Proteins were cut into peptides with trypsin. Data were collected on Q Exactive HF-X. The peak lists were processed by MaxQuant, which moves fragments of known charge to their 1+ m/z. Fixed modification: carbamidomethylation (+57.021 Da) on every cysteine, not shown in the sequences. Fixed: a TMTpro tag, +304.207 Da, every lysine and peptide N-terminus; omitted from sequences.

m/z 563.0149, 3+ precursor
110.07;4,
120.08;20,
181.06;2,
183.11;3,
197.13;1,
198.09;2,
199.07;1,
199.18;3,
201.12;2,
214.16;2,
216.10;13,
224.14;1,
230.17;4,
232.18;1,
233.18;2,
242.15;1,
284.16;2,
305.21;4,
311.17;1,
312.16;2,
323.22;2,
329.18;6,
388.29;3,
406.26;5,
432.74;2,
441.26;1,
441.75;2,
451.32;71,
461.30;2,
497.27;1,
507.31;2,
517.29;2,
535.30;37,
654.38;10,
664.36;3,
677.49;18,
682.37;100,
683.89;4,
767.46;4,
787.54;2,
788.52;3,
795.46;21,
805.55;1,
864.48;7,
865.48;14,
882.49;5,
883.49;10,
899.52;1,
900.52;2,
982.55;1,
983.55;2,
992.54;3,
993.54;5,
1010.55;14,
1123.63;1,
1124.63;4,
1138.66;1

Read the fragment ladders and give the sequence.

From precursor m/z 563.0149 and charge 3+, the neutral mass comes to 1686.023 Da.

y series, C-terminal end first, starting from the mass of water plus a proton (19.018):
y1 451.32: +432.30 = K(+304.21)
y3 677.49: +226.17 = a mass that would fit L/I + L/I
y4 805.55: +128.06 = Q
What remains between the final y ion and the whole peptide (MH+)? 881.48 = residues left unassigned

Starting from a proton (1.007), the b series reads from the N-terminus:
b1 406.26: +405.25 = T with the terminal +304.21
b2 535.30: +129.04 = E
b3 682.37: +147.07 = F
b4 795.46: +113.09 = L/I
b5 882.49: +87.03 = S
b6 1010.55: +128.06 = Q
b7 1123.63: +113.08 = L/I
What is left from the last b ion to MH+ less water: 545.39 = a gap consistent with K(+304.21) + L/I

Between the cleavages of b 1123.63 and y 451.32, by the precursor mass: 113.09 = L/I

matched_peptide = TEFLSQLIK; calculated_mass = 1686.021 Da. The mass differences alone cannot distinguish L from I.

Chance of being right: 99%
Annotated peaks: 682.37 = b3 | 451.32 = y1 | 535.30 = b2 | 795.46 = b4 | 120.08 = F immonium | 677.49 = y3 | 1010.55 = b6 | 216.10 = internal SQ | 654.38 = a3 | 864.48 = b5-H2O | 329.18 = internal LSQ | 406.26 = b1 | 882.49 = b5 | 767.46 = a4 | 305.21 = cleaved tag | 664.36 = b3-H2O | 788.52 = y4-NH3 | 183.11 = internal LS-H2O | 992.54 = b6-H2O | 787.54 = y4-H2O | 507.31 = a2 | 198.09 = internal SQ-H2O | 517.29 = b2-H2O | 214.16 = internal QL-CO | 201.12 = internal LS | 1123.63 = b7 | 805.55 = y4 | 982.55 = a6 | 311.17 = internal LSQ-H2O | 242.15 = internal QL